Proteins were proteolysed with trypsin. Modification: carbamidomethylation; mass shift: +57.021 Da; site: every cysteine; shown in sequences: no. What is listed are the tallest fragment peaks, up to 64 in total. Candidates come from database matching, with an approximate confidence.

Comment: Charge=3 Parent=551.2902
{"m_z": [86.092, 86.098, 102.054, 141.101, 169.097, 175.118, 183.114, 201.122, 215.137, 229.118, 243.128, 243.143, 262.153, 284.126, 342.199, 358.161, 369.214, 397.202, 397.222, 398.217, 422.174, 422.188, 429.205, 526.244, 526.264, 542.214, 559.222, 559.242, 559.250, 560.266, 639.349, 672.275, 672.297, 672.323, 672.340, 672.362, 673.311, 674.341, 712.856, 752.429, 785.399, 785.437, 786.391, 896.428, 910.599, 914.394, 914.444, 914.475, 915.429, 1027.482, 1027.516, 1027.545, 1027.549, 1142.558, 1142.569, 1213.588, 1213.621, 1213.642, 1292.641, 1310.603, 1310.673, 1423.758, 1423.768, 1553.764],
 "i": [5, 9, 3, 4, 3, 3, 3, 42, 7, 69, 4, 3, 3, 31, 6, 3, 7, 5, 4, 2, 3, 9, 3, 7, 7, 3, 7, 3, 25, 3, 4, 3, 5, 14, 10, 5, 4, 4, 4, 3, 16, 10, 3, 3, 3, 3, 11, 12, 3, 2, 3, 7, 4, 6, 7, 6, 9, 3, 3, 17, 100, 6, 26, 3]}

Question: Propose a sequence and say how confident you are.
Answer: VELPADLEILHCSR
Chance of being right: 0.99
Runners-up: none found

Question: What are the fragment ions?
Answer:
* 175.118 = y1
* 262.153 = y2
* 422.188 = y3
* 559.242 = y4
* 672.323 = y5
* 785.399 = y6
* 914.444 = y7
* 1027.545 = y8
* 1142.558 = y9
* 1213.588 = y10
* 1310.673 = y11
* 1423.758 = y12
* 229.118 = b2
* 342.199 = b3
* 542.214 = y4-NH3
* 896.428 = y7-H2O
* 1292.641 = y11-H2O
* 201.122 = a2
* 141.101 = int. PA-CO
* 169.097 = int. PA
* 284.126 = int. PAD
* 358.161 = int. DLE
* 397.202 = int. LPAD
* 526.244 = int. PADLE
* 86.098 = imm L/I
* 102.054 = imm E
* 786.391 = y6 M+1

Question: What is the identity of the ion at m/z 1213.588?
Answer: That peak, m/z 1213.588, is y10: the last 10 residues (ADLEILHCSR), charge 1+.

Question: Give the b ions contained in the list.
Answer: b2 and b3.

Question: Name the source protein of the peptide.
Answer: IgGFc-binding protein (muc5acl.S, A0A8J0T7Q9), residues 81 to 94 (not unique: other genes encoding it, 1).